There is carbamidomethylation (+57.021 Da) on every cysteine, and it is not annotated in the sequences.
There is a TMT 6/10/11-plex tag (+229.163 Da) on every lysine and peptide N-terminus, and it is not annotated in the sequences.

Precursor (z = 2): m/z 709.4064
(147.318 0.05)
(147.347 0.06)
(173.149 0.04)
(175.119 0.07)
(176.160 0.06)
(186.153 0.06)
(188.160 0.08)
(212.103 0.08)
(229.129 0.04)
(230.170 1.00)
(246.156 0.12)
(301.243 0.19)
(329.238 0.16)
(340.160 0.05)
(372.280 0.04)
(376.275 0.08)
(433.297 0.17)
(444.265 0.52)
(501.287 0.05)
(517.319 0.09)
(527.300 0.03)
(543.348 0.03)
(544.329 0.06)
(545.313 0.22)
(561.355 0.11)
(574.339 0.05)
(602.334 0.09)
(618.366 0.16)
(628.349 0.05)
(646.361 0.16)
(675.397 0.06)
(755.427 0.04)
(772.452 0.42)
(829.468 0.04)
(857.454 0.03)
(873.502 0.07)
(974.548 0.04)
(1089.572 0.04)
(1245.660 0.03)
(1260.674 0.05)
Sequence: VDTTPNQGK
How sure: 99%
Other contenders: none
PTMs: only the fixed ones
Theoretical neutral mass: 1416.7978 Da
Cleavages seen: 8 of 8
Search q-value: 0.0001
Source protein: Ribosome-binding protein 1 (RRBP1, Q9P2E9)
Location: 272-280
Precursor neutral mass: 1416.798 Da
Fragment annotation: int. PN 212.103, tag ion 230.170, a(1) 301.243, b(1) 329.238, int. PNQ 340.160, y(1) 376.275, y(2) 433.297, b(2) 444.265, a(3) 517.319, b(3)-H2O 527.300, y(3)-H2O 543.348, y(3)-NH3 544.329, b(3) 545.313, y(3) 561.355, a(4) 618.366, b(4)-H2O 628.349, b(4) 646.361, y(4) 675.397, y(5)-NH3 755.427, y(5) 772.452, b(6) 857.454, y(6) 873.502, y(7) 974.548, y(8) 1089.572

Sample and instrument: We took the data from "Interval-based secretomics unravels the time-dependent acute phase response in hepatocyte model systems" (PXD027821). The sample comes from Homo sapiens. Peptides were generated by digestion with trypsin. Tandem mass spectra were obtained on Q Exactive.